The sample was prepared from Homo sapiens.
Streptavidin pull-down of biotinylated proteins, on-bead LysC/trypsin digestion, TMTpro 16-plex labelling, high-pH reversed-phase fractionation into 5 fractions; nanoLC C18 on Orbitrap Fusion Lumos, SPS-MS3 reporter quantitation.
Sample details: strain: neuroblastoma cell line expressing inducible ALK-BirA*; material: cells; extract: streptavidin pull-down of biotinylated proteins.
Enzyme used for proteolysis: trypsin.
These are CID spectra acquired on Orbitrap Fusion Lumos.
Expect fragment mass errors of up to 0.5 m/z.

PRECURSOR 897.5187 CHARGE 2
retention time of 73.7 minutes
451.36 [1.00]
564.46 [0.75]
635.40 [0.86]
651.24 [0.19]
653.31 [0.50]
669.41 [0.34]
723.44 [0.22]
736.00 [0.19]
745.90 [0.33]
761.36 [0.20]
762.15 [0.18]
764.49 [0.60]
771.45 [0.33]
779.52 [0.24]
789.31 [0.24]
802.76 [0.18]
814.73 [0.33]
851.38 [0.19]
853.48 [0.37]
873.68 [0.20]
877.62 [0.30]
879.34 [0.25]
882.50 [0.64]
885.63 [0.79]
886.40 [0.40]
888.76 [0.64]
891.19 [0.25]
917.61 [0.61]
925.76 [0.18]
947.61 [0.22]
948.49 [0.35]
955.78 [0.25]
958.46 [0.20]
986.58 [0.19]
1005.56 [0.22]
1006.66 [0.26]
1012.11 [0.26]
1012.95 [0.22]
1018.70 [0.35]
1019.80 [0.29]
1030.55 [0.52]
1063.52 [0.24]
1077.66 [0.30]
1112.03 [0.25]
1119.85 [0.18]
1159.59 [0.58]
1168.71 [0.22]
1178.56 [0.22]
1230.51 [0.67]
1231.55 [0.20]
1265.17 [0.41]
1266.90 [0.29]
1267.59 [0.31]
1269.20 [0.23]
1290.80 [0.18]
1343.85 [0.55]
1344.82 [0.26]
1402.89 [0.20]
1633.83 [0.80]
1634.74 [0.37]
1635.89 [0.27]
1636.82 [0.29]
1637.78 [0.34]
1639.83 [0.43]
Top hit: [+304.2071]-SFSYQLEALK[+304.2071]
Certainty: high
Modifications: a TMTpro tag on the N-terminus and a TMTpro tag on K10; Molecular formula: C71[13C]14H134N14[15N]4O23; Calculated mass: 1793.0220 Da; Bonds covered: 8 of 9; Protein match: Ubiquitin carboxyl-terminal hydrolase 36 (USP36, Q9P275); Location: 48-57; Species: Homo sapiens; Observed mass: 1793.023 Da
Annotation:
451.36 → y1
564.46 → y2
635.40 → y3
761.36 → a4
764.49 → y4
771.45 → b4-H2O
789.31 → b4
877.62 → y5
888.76 → precursor-H2O++
917.61 → b5
1005.56 → y6
1030.55 → b6
1159.59 → b7
1168.71 → y7
1230.51 → b8
1231.55 → b8 isotope
1343.85 → b9
1344.82 → b9 isotope
1402.89 → y9